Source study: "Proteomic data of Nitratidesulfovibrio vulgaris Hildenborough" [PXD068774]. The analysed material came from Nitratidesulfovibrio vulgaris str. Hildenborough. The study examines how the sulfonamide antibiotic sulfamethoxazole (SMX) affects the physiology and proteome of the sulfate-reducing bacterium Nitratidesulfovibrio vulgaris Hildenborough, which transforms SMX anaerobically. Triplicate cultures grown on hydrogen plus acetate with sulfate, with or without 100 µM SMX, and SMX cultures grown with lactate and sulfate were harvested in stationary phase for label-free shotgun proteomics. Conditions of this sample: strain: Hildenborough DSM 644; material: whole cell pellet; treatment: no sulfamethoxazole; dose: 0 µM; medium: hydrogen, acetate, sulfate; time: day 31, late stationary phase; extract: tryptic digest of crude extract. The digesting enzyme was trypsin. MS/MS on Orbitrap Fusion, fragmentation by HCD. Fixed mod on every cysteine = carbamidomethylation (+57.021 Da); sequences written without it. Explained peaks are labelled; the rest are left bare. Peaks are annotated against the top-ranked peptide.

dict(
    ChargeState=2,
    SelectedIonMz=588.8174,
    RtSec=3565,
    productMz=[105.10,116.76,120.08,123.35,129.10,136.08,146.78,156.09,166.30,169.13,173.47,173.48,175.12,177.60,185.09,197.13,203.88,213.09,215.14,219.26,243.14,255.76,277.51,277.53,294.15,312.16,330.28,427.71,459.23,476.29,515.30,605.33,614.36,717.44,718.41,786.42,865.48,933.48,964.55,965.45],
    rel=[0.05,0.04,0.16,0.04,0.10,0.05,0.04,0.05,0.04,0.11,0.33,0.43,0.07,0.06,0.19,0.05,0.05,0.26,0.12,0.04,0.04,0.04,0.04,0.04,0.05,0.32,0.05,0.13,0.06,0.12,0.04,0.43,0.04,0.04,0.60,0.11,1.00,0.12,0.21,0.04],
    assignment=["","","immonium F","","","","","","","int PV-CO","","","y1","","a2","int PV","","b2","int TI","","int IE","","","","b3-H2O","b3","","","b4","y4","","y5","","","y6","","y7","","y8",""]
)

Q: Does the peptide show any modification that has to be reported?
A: None.

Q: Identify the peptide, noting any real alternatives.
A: DPVFIESTIR
Est. probability: 0.99

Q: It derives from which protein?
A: Transcriptional regulator, GntR family (DVU_2644, Q728F9), residues 193 to 202.